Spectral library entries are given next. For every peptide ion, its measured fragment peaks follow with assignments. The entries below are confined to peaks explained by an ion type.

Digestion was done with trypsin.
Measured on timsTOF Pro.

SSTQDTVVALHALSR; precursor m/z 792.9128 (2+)
mz 345.138 intensity 17 <int(TQD)>
mz 375.234 intensity 9 <y3>
mz 404.173 intensity 7 <b4>
mz 432.167 intensity 11 <int(STQD)>
mz 446.268 intensity 32 <y4>
mz 501.190 intensity 10 <b5-H2O>
mz 519.198 intensity 20 <b5>
mz 583.324 intensity 63 <y5>
mz 591.337 intensity 6 <y11 2+>
mz 591.836 intensity 6 <y11 2+ iso1>
mz 602.238 intensity 24 <b6-H2O>
mz 620.243 intensity 17 <b6>
mz 646.845 intensity 14 <y12-NH3 2+>
mz 655.354 intensity 8 <y12 2+>
mz 696.408 intensity 47 <y6>
mz 696.872 intensity 10 <y13-H2O 2+>
mz 697.377 intensity 12 <y13-NH3 2+>
mz 701.303 intensity 31 <b7-H2O>
mz 705.877 intensity 23 <y13 2+>
mz 719.313 intensity 7 <b7>
mz 767.445 intensity 90 <y7>
mz 783.906 intensity 21 <parent-H2O 2+>
mz 800.368 intensity 11 <b8-H2O>
mz 818.383 intensity 10 <b8>
mz 866.511 intensity 100 <y8>
mz 889.421 intensity 12 <b9>
mz 965.577 intensity 48 <y9>
mz 1066.626 intensity 21 <y10>
mz 1181.645 intensity 29 <y11>
How sure: 99%

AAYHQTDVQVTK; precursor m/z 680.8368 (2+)
mz 248.156 intensity 36 <y2>
mz 301.127 intensity 18 <int(YH)>
mz 415.201 intensity 11 <a4>
mz 443.200 intensity 61 <b4>
mz 475.281 intensity 17 <y4>
mz 519.273 intensity 11 <y9-H2O 2+>
mz 519.756 intensity 10 <y9-NH3 2+>
mz 528.271 intensity 95 <y9 2+>
mz 571.254 intensity 62 <b5>
mz 574.348 intensity 33 <y5>
mz 607.791 intensity 12 <b11 2+>
mz 609.803 intensity 100 <y10 2+>
mz 645.320 intensity 18 <y11 2+>
mz 645.818 intensity 24 <y11 2+ iso1>
mz 672.300 intensity 18 <b6>
mz 689.370 intensity 17 <y6>
mz 787.326 intensity 71 <b7>
mz 790.422 intensity 53 <y7>
mz 858.401 intensity 16 <a8>
mz 886.393 intensity 52 <b8>
mz 900.457 intensity 12 <y8-H2O>
mz 901.453 intensity 35 <y8-NH3>
mz 918.474 intensity 86 <y8>
mz 1014.449 intensity 44 <b9>
mz 1055.536 intensity 30 <y9>
mz 1113.525 intensity 40 <b10>
How sure: 99%

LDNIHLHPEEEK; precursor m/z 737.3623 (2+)
mz 343.162 intensity 16 <b3>
mz 534.250 intensity 25 <y4>
mz 565.306 intensity 28 <a5>
mz 566.281 intensity 26 <y9 2+>
mz 593.306 intensity 53 <b5>
mz 599.795 intensity 19 <b10 2+>
mz 623.311 intensity 43 <y10 2+>
mz 631.280 intensity 69 <y5>
mz 678.388 intensity 22 <a6>
mz 706.379 intensity 35 <b6>
mz 728.354 intensity 35 <parent-H2O 2+>
mz 768.341 intensity 44 <y6>
mz 843.436 intensity 100 <b7>
mz 1018.482 intensity 40 <y8>
How sure: 99%

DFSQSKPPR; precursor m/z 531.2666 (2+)
mz 235.105 intensity 30 <a2>
mz 263.102 intensity 13 <b2>
mz 348.192 intensity 7 <y6-NH3 2+>
mz 352.195 intensity 23 <y3-NH3>
mz 369.220 intensity 84 <y3>
mz 400.219 intensity 19 <y7 2+>
mz 473.753 intensity 10 <y8 2+>
mz 497.313 intensity 29 <y4>
mz 584.346 intensity 100 <y5>
mz 695.377 intensity 29 <y6-NH3>
mz 712.400 intensity 49 <y6>
mz 782.403 intensity 25 <y7-NH3>
mz 799.433 intensity 89 <y7>
How sure: 99%

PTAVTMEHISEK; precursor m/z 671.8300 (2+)
mz 363.181 intensity 18 <y3>
mz 572.777 intensity 8 <y10 2+>
mz 613.322 intensity 12 <y5>
mz 623.304 intensity 11 <y11 2+>
mz 742.369 intensity 21 <y6>
mz 873.411 intensity 11 <y7>
mz 974.452 intensity 100 <y8>
mz 1073.522 intensity 11 <y9>
mz 1144.551 intensity 27 <y10>
mz 1245.603 intensity 17 <y11>
mz 1246.612 intensity 24 <y11 iso1>
How sure: 99%

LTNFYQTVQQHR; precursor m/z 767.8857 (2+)
mz 311.167 intensity 20 <b3-H2O>
mz 312.177 intensity 20 <y2>
mz 329.175 intensity 18 <b3>
mz 440.232 intensity 33 <y3>
mz 448.248 intensity 32 <a4>
mz 476.243 intensity 30 <b4>
mz 530.263 intensity 23 <y8 2+>
mz 568.287 intensity 71 <y4>
mz 603.798 intensity 29 <y9 2+>
mz 611.310 intensity 17 <a5>
mz 639.310 intensity 17 <b5>
mz 652.307 intensity 24 <y10-NH3 2+>
mz 660.819 intensity 83 <y10 2+>
mz 667.354 intensity 53 <y5>
mz 702.335 intensity 20 <y11-H2O 2+>
mz 711.343 intensity 35 <y11 2+>
mz 711.849 intensity 42 <y11 2+ iso1>
mz 758.877 intensity 43 <parent-H2O 2+>
mz 759.382 intensity 50 <parent-NH3 2+>
mz 896.460 intensity 94 <y7>
mz 1042.506 intensity 14 <y8-NH3>
mz 1059.518 intensity 100 <y8>
How sure: 99%